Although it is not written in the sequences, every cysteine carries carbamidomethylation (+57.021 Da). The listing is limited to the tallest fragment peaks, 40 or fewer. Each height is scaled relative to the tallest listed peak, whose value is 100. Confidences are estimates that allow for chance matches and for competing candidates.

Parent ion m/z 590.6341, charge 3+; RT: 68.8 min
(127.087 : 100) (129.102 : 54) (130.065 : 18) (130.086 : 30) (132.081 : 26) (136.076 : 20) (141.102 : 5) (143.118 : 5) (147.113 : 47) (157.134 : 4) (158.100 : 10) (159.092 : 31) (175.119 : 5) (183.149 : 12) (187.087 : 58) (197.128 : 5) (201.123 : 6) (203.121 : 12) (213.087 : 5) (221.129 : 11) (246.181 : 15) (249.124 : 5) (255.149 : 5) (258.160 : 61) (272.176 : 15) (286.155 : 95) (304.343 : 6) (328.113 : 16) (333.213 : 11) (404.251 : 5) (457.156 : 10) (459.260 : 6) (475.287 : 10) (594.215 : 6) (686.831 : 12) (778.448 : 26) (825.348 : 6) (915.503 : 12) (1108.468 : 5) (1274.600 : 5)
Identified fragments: b2 286.16 | a2 258.16 | y1-H2O 129.10 | y1 147.11 | W immonium 159.09 | y1-NH3 130.09 | y8 778.45 | PDD internal 328.11 | y2 246.18 | y9 915.50 | y3 333.21 | PDDE internal 457.16 | y5 475.29 | PDDEH internal 594.22 | PD internal 213.09 | y12 1274.60 | y4 404.25
Sequence: VWIPDDEHGFVAASVK, probability 99%
Modifications: none | Error: +1.1 ppm | Share of listed intensity explained: 55% | Bond coverage: 9 of 15 | Measured neutral mass: 1768.880 Da | Peptide ends: one end was not made by the enzyme | Residues the ladder does not order: V1-W2, I3-P4, D5-E7, G9-V11

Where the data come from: Enzyme: trypsin. Source instrument: Q Exactive.